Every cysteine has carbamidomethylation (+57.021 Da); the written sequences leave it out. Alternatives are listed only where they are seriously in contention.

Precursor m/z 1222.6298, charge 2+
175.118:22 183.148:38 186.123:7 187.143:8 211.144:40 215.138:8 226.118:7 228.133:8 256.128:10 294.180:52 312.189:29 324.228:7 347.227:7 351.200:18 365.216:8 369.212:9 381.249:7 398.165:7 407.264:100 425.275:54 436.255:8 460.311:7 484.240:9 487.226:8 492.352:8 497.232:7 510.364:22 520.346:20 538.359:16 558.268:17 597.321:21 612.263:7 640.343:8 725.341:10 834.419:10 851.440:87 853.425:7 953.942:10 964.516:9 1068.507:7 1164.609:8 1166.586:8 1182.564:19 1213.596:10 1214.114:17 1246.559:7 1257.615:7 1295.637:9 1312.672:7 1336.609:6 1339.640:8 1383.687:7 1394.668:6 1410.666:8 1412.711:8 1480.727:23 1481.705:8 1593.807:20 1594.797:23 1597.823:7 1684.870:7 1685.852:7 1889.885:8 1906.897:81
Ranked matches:
  LPGTIDYSGKTFAEIPNGFAAFK, 0.99
Mods: none
Calculated mass: 2443.2424 Da
Error: +1.1 ppm
Intensity explained: 44%
Neutral mass: 2443.245 Da
Order not fixed by the main ion series: L1-P2, G3-T4, I5-D6, G9-K10, T11-F12, A13-E14, P16-N17, G18-F19, F22-K23
Fragment annotation:
mz,ion
183.148,a2+
211.144,b2+
256.128,PGT internal
294.180,y2+
351.200,b4-H2O+
365.216,y3+
369.212,b4+
436.255,y4+
484.240,PGTID internal
487.226,PNGFA internal
558.268,PNGFAA internal
597.321,b6+
640.343,y6+
834.419,y8-NH3+
851.440,y8+
964.516,y9+
1164.609,y11+
1214.114,p-NH3++
1412.711,y13+
1480.727,b14+
1593.807,b15+
1594.797,b15+ iso1
1597.823,y15+
1684.870,y16+

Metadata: The biological source of the sample is Phaeodactylum tricornutum. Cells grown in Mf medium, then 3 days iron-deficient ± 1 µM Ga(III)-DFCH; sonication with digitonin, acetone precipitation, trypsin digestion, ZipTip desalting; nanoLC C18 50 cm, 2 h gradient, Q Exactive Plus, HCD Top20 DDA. Experimental condition: material: cells. Protease: trypsin. Mass spectrometer used: Q Exactive Plus.